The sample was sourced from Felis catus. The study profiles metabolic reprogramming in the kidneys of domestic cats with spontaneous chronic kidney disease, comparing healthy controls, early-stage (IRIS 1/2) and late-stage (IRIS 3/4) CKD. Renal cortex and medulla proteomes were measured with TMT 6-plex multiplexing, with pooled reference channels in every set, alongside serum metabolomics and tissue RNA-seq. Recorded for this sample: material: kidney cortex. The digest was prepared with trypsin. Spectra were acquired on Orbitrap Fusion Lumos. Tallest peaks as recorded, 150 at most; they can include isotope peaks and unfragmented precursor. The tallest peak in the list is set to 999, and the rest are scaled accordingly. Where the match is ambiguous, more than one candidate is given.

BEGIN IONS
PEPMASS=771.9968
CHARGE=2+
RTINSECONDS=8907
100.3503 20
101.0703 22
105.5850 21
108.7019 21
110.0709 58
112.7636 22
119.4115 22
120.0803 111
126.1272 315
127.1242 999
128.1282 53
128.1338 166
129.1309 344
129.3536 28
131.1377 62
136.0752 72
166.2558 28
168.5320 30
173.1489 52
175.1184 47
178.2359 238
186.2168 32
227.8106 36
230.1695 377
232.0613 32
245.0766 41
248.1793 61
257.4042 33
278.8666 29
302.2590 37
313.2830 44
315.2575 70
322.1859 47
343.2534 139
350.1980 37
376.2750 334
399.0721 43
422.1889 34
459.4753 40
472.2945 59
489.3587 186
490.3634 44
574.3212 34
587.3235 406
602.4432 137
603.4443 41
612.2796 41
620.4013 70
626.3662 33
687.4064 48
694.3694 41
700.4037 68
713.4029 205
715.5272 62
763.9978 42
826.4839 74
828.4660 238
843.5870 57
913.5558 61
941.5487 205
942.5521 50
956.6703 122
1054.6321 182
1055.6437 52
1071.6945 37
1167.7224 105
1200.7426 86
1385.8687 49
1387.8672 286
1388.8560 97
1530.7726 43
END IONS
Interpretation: [+229.1629]-LEDLQILIK[+229.1629]
ID confidence: 99%
PTMs: a TMT 6/10/11-plex tag on the N-terminus and a TMT 6/10/11-plex tag on K9
Theoretical neutral mass: 1541.9798 Da
Cleavages seen: 8 of 8
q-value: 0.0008
Source protein: Aconitate hydratase, mitochondrial (ACO2, A0ABI8ADN6)
Observed mass: 1541.979 Da
Specificity: one end was not made by the enzyme
Stretches of unproven order: none
Marked peaks: {"101.0703": "Imm-Q", "126.1272": "tag reporter", "127.1242": "tag reporter", "128.1282": "tag reporter", "128.1338": "tag reporter", "129.1309": "tag reporter", "131.1377": "tag reporter", "230.1695": "tag ion", "245.0766": "int. ED", "315.2575": "a1", "343.2534": "b1", "376.2750": "y1", "472.2945": "b2", "489.3587": "y2", "490.3634": "y2 iso1", "587.3235": "b3", "602.4432": "y3", "603.4443": "y3 iso1", "700.4037": "b4", "715.5272": "y4", "828.4660": "b5", "843.5870": "y5", "913.5558": "a6", "941.5487": "b6", "942.5521": "b6 iso1", "956.6703": "y6", "1054.6321": "b7", "1055.6437": "b7 iso1", "1071.6945": "y7", "1167.7224": "b8", "1200.7426": "y8"}